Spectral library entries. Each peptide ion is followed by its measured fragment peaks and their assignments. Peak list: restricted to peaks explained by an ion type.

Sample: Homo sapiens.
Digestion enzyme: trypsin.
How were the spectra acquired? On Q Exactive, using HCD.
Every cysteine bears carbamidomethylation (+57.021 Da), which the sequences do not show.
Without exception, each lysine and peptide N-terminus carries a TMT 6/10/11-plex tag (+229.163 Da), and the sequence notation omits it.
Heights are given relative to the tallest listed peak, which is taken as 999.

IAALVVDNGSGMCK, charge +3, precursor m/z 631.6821
230.170 704 tag ion
343.254 138 b1
376.276 606 y1
414.291 165 b2
485.329 577 b3
536.306 570 y2
570.418 75 a4
598.413 999 b4
667.347 100 y3
697.481 695 b5
724.369 281 y4
796.549 115 b6
811.399 87 y5
868.420 75 y6
911.578 109 b7
Est. probability: 99%